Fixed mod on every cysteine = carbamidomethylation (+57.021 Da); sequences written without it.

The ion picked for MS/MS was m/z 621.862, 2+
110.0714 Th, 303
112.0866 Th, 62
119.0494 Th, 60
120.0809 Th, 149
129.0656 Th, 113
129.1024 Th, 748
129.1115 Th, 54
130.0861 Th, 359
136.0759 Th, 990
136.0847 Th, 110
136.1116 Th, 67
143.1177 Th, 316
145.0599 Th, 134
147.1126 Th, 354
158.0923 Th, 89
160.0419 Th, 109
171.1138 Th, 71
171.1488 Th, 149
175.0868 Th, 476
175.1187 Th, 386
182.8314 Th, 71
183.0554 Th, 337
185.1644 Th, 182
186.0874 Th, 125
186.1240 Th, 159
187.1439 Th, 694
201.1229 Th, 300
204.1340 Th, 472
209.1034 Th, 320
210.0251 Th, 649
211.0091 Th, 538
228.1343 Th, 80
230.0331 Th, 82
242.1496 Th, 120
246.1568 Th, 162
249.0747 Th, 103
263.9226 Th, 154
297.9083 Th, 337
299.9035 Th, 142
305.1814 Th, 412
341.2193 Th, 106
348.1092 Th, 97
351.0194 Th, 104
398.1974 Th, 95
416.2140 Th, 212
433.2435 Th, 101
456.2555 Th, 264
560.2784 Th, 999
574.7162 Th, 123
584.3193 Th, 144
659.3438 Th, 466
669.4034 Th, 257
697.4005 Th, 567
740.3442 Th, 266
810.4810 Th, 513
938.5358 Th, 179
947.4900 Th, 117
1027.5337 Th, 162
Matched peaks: 147.11 [y1 +K]; 204.13 [y2 +G]; 305.18 [y3 +T]; 433.24 [y4 +Q]; 456.26 [b4]; 584.32 [b5 +Q]; 697.40 [b6 +I]; 810.48 [b7 +I]; 938.54 [b8 +Q]; 129.10 [y1-H2O]; 130.09 [y1-NH3]; 186.12 [y2-H2O]; 416.21 [y4-NH3]; 129.11 [a1]; 669.40 [a6]; 112.09 [immonium R-NH3]
Best match: RIADQIIQTGK
Probability correct: 99%
Molecular formula: C53H95N17O17; Monoisotopic mass: 1241.7092 Da; Intensity explained: 32%; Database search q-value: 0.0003; Protein: PDZ/DHR/GLGF (Synpcc7942_1101, Q31P88); Position in protein: 264-274; Organism: Synechococcus elongatus

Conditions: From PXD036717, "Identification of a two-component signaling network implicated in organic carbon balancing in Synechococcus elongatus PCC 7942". Biological source: Synechococcus elongatus PCC 7942 = FACHB-805. Experimental condition: strain: PCC 7942; material: cells; genotype: sucrose export strain (CscB-SPS); extract: streptavidin-enriched biotinylated proteins; comparison: RpaA-APEX2 bait versus parent strain without fusion. Digested with trypsin. Note that the instrument was Q Exactive. Fragment peaks have been charge-reduced to 1+ wherever their charge could be determined.